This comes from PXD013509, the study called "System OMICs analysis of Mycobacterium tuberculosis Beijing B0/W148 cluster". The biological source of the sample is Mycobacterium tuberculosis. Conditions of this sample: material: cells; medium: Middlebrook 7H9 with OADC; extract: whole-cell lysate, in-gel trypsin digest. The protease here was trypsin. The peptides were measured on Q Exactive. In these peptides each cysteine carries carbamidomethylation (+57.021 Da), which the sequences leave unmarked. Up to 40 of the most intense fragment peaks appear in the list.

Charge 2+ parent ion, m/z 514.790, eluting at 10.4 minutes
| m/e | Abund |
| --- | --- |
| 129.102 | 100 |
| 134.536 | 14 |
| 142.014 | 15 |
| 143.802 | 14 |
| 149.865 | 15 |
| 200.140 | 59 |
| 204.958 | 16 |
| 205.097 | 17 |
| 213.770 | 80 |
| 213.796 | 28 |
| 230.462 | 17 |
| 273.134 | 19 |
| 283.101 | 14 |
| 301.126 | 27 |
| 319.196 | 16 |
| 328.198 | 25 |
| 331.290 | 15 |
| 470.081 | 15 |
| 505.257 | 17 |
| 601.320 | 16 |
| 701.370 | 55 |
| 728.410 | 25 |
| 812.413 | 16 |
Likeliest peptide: AKQPVDATAK (prob. 90%)
Formula: C44H77N13O15
Monoisotopic mass: 1027.5662 Da
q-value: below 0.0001
Protein's organism: Mycobacterium tuberculosis
Precursor neutral mass: 1027.565 Da
Residues the ladder does not order: A1-K2, P4-V5, D6-A7, T8-K10
Matched peaks: 129.102 (y1-H2O) | 200.140 (b2) | 319.196 (y3) | 328.198 (b3) | 505.257 (y5) | 701.370 (y7) | 812.413 (y8-NH3)